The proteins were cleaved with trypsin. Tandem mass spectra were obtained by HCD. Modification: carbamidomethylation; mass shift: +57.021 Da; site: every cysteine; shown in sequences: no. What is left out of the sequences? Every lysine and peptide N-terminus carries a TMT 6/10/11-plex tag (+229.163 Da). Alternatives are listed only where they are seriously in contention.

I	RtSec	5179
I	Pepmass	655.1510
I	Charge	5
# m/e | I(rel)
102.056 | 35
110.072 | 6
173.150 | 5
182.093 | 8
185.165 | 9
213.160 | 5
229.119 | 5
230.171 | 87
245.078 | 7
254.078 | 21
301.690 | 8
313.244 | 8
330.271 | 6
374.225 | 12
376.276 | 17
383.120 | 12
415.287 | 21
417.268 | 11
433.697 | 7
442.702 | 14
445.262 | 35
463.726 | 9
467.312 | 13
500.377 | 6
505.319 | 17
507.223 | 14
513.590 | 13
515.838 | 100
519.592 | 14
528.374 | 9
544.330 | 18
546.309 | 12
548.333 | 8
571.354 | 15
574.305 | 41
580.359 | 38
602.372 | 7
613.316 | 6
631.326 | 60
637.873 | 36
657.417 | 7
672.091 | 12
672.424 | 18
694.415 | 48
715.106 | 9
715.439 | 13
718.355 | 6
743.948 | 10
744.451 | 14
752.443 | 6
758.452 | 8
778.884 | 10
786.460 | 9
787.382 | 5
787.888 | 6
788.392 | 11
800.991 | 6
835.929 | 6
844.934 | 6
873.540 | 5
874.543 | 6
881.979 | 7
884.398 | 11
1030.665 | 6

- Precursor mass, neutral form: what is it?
  Subtract 1.00728 from the m/z and multiply the result by 5: 3270.719 Da.

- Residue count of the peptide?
  Peptide length = 22 residues.

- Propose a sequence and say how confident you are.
  GSAEGSS[Phospho]DEEGKLVIDEPAKEK - 0.90; alternatively GSAEGS[Phospho]SDEEGKLVIDEPAKEK - 0.05
Same sequence; the site is what is uncertain.

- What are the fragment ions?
  515.84 -> y5^2, 230.17 -> tag ion, 631.33 -> b5, 694.42 -> y8^2, 574.31 -> b4, 580.36 -> y6^2, 637.87 -> y7^2, 445.26 -> b3, 102.06 -> immonium E, 415.29 -> internal GK, 672.42 -> y12^3+i, 544.33 -> internal EGK, 376.28 -> y1, 505.32 -> y2, 571.35 -> y6-H2O^2, 744.45 -> y9^2+i, 467.31 -> y4^2, 715.44 -> y13^3+i, 374.23 -> b2, 672.09 -> y12^3, 546.31 -> a4, 417.27 -> a3, 788.39 -> b12-H3PO4^2+i, 743.95 -> y9^2, 528.37 -> internal GKL, 715.11 -> y13^3, 185.17 -> internal LV-CO, 657.42 -> internal EGKL, 245.08 -> internal DE, 613.32 -> b5-H2O, 1030.67 -> y5, 718.36 -> b6, 787.89 -> b12-H3PO4^2, 229.12 -> internal ID, 213.16 -> internal LV, 787.38 -> b7-H3PO4

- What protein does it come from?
  Hepatoma-derived growth factor (Hdgf, P51859), residues 127 to 148.

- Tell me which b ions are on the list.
  b2, b3, b4, b5 and b6.

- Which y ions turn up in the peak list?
  y1, y2, y4, y5, y6, y7, y8, y9, y12 and y13.